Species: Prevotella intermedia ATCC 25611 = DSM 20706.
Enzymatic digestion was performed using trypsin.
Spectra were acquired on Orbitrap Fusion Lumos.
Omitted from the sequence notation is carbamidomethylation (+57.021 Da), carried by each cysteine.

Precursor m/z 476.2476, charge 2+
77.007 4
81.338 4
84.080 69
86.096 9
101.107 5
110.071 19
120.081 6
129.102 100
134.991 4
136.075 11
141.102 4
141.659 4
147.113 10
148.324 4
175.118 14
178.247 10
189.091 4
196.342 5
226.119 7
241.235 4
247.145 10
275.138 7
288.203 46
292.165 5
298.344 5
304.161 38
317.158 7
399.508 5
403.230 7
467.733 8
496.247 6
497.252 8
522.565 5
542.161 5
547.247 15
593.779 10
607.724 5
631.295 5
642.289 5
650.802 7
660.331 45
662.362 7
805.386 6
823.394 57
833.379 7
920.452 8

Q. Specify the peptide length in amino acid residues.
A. Peptide length = 7 residues.

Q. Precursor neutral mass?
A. Neutral mass = 2 × (m/z − 1.00728) = 950.481 Da.

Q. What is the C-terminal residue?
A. Residue: arginine (R).

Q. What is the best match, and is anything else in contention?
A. KYLQDER (prob. 0.99)

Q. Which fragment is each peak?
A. y1 = 175.118 | y2 = 304.161 | y4 = 547.247 | y5 = 660.331 | y6 = 823.394 | b2 = 292.165 | y6-H2O = 805.386 | b2-NH3 = 275.138 | a1 = 101.107 | precursor-NH3++ = 467.733 | imm. K-NH3 = 84.080 | imm. L/I = 86.096 | imm. Y = 136.075

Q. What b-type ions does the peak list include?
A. b2.

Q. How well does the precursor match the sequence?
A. Theoretical m/z = 476.2483, thus error = -1.6 ppm.